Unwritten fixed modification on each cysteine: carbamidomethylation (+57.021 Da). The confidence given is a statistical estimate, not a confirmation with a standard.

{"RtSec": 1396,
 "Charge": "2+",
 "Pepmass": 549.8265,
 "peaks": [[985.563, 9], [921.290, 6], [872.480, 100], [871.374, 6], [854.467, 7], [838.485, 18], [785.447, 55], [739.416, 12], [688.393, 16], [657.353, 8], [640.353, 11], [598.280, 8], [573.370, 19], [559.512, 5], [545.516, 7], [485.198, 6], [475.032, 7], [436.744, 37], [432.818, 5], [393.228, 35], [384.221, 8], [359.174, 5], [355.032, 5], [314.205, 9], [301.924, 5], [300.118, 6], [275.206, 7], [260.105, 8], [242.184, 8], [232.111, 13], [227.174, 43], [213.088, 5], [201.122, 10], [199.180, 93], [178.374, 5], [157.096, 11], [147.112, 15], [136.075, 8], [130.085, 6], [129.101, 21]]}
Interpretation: LISPDGGALKK, probability 0.99
Mods: none
Monoisotopic mass: 1097.6445 Da
Mass error: -5.5 ppm
Intensity explained: 76%
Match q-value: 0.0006
Order not shown by the fragments: G6-L9
Fragment assignments: y1 at 147.11, y2 at 275.21, y6 at 573.37, y7 at 688.39, y8 at 785.45, y8(2+) at 393.23, y9 at 872.48, y9(2+) at 436.74, y10 at 985.56, b2 at 227.17, b3 at 314.21, y1-18 at 129.10, y1-17 at 130.09, y8-18(2+) at 384.22, y9-18 at 854.47, a2 at 199.18, internal-IS at 201.12, internal-PD at 213.09, internal-LK at 242.18, internal-SPD at 300.12

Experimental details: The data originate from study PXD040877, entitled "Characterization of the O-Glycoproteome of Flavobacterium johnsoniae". The biological material was derived from Flavobacterium johnsoniae UW101. Recorded for this sample: strain: UW101; material: soluble fraction; extract: SDS-PAGE gel bands, trypsin digest. enzyme=trypsin. Acquisition was done on Orbitrap Fusion Lumos.